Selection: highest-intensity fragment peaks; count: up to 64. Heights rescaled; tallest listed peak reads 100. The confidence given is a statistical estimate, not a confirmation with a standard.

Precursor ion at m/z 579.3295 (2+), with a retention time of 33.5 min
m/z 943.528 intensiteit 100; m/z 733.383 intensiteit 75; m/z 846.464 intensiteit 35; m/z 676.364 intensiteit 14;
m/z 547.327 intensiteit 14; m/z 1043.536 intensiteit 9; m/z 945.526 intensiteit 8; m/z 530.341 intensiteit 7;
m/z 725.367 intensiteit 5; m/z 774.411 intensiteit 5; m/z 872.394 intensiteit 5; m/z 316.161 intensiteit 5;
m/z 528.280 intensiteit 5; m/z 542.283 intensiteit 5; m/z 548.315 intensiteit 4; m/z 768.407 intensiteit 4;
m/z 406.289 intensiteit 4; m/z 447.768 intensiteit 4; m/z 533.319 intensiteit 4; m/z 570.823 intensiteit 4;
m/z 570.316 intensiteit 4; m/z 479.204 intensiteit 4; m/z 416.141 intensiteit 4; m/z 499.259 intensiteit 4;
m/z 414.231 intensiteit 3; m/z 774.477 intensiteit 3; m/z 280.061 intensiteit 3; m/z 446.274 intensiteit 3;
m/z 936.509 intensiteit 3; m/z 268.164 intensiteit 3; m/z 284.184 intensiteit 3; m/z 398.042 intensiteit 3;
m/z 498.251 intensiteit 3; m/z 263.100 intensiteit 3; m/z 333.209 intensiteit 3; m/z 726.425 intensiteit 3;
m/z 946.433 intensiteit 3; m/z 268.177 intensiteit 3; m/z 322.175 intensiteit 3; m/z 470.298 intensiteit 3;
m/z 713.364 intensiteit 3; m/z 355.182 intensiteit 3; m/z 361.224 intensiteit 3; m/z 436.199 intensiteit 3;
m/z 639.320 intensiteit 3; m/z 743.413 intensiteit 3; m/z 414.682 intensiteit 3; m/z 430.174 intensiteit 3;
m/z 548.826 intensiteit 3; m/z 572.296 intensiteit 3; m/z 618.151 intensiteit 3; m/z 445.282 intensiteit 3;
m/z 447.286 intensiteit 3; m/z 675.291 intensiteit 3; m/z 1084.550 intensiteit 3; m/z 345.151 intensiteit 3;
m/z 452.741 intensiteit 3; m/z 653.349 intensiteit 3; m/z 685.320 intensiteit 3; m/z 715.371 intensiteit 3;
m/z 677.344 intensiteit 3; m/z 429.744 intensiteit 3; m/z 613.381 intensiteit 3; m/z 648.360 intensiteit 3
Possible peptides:
1) LTPLGETLSAR - 0.99
Molecular formula: C50H88N14O17; Calculated mass: 1156.6452 Da; Error: -0.6 ppm; Share of listed intensity explained: 57%; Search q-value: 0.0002; From protein: PBP2-family ligand-binding transcriptional regulator (CCNA_02647, A0A0H3CB49); Location: 62-72; Taxon: Caulobacter vibrioides; Order not shown by the fragments: L1-T2, L8-R11
Fragment ions:
446.27: y4
547.33: y5
676.36: y6
733.38: y7
846.46: y8
943.53: y9
316.16: y3-NH3
715.37: y7-H2O
570.32: precursor-H2O(2+)
570.82: precursor-NH3(2+)

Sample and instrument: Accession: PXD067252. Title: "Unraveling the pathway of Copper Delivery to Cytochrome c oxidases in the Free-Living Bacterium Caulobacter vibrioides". Sample origin: Caulobacter vibrioides NA1000. Recorded for this sample: strain: NA1000; material: whole cells. Digestion enzyme: trypsin. Tandem mass spectra were obtained on timsTOF Pro.